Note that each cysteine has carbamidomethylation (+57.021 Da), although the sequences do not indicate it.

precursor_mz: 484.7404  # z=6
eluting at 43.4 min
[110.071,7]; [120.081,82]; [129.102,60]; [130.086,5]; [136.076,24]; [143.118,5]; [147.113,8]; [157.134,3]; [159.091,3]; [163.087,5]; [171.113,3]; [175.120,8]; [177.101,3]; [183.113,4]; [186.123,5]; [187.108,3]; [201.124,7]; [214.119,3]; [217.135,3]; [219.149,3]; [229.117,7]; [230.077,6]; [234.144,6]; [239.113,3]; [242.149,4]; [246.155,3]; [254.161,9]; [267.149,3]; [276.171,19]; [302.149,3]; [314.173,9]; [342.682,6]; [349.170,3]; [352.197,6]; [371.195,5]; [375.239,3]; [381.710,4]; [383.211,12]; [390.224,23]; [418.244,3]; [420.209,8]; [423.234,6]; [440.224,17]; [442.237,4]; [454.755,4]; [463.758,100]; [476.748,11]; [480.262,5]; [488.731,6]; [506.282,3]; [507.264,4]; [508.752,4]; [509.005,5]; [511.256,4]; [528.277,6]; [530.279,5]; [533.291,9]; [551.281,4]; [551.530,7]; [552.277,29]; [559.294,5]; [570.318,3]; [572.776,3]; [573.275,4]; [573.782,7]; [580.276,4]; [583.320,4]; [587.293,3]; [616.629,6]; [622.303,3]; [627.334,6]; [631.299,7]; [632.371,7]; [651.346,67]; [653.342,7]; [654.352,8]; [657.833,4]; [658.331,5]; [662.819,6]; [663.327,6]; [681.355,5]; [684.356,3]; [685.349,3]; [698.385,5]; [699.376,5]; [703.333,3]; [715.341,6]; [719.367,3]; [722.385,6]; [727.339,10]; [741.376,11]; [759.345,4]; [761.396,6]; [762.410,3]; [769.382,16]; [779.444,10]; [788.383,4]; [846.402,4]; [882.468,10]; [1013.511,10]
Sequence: RPEGFDGLGYRGGVRDDPAFGGPFHAR (highly likely)
Formula: C129H187N41O37
Theoretical neutral mass: 2902.4012 Da
Mass error: -0.8 ppm
Backbone bonds with an ion: 11 of 26
Precursor neutral mass: 2902.399 Da
Fragment annotation:
imm H: 110.071
imm F: 120.081
imm Y: 136.076
y1+: 175.120
internal GGV: 214.119
y2+: 246.155
b2+: 254.161
internal GPF: 302.149
y5++: 314.173
y6++: 342.682
y7++: 371.195
b4+: 440.224
y4+: 530.279
a5+: 559.294
b5+: 587.293
b17+++: 616.629
y5+: 627.334
y6+: 684.356
y7+: 741.376
b7+: 759.345
Probable co-eluting peptide: LDNVMLDAEGHIK (3+, m/z 485.58): y1+ 147.113, b2+ 229.117, y5+ 583.320, y6+ 654.352, y7+ 769.382, y8+ 882.468, y9+ 1013.511

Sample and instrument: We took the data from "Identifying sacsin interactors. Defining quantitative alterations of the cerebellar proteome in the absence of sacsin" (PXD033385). Species listed for the study: Homo sapiens and Mus musculus. Recorded for this sample: strain: C57BL/6; material: cerebellum; genotype: wild type; extract: whole tissue lysate (8 M urea); method: Orbitrap Exploris 480. The proteins were cleaved with trypsin. Ion dissociation was performed by HCD.